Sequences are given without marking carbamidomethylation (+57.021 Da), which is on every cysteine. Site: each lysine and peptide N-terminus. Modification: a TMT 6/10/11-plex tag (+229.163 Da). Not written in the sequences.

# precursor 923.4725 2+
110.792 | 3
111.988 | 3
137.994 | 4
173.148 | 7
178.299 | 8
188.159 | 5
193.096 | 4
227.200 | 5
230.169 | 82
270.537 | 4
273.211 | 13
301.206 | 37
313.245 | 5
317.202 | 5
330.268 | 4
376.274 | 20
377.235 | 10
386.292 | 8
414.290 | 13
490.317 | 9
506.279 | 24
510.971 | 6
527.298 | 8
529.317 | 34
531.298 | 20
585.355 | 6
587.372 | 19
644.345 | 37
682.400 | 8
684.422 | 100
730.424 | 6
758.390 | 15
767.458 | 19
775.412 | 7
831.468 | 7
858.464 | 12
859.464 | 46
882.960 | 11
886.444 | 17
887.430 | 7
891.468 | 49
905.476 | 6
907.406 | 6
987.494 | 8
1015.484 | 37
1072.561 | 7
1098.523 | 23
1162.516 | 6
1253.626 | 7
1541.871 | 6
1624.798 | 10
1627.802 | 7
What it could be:
* AIDDNQEM(ox)PPNK: 0.99
Modified residues: oxidation on M8
Share of listed intensity explained: 67%
Bond coverage: 11 of 11
Ions assigned: intact tag at 230.169; a1 at 273.211; b1 at 301.206; y1 at 376.274; a2 at 386.292; b2 at 414.290; y2 at 490.317; b3 at 529.317; y3 at 587.372; b4 at 644.345; y4 at 684.422; b5 at 758.390; y5-CH4SO at 767.458; y5 at 831.468; b6 at 886.444; precursor-CH4SO 2+ at 891.468; a7 at 987.494; b7 at 1015.484; b8-CH4SO at 1098.523; b8 at 1162.516; y9-CH4SO at 1253.626

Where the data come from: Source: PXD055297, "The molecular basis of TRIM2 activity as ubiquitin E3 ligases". The study covers Homo sapiens and Mus musculus. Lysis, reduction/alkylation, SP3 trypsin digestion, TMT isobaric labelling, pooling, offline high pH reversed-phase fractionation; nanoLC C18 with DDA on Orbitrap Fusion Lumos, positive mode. Sample conditions: method: TMT isobaric labelling, high pH reversed-phase fractionation, nanoLC-MS/MS DDA; fraction: fraction 7. Proteins were proteolysed with trypsin. The data were collected using HCD fragmentation.